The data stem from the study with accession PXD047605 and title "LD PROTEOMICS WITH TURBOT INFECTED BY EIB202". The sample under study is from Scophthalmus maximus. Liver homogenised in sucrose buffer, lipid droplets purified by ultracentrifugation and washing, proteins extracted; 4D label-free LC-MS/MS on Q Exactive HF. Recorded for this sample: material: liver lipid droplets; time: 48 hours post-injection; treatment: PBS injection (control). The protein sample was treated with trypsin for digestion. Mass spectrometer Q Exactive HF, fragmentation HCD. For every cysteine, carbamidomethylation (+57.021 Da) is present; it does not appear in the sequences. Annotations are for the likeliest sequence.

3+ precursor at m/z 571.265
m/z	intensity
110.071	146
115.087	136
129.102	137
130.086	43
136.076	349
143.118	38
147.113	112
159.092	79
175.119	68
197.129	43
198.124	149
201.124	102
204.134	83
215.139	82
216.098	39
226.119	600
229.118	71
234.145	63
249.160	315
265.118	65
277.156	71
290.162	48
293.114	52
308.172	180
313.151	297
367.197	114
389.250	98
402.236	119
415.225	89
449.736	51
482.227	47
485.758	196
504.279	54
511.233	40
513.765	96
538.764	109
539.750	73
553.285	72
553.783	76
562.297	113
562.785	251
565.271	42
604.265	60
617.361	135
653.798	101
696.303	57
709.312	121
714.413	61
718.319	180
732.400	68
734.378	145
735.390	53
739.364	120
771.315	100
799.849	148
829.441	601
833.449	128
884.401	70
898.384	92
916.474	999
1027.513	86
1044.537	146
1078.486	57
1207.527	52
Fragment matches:
| m/z | ion |
|---|---|
| 147.11 | y1 |
| 204.13 | y2 |
| 367.20 | y3 |
| 482.23 | y4 |
| 771.32 | y7 |
| 884.40 | y8 |
| 511.23 | y9++ |
| 1078.49 | y10 |
| 539.75 | y10++ |
| 1207.53 | y11 |
| 604.27 | y11++ |
| 653.80 | y12++ |
| 718.32 | y13++ |
| 799.85 | y14++ |
| 277.16 | b2 |
| 129.10 | y1-H2O |
| 130.09 | y1-NH3 |
| 709.31 | y13-H2O++ |
| 249.16 | a2 |
| 565.27 | parent-H2O+++ |
| 308.17 | internal-GHL |
| 110.07 | Imm-H |
| 136.08 | Imm-Y |
Likeliest peptide: LYEVEGHLSSDDYGK, 0.99
Modified residues: none; Calculated mass: 1710.7737 Da; Matched intensity: 31%; Bonds covered: 12 of 14; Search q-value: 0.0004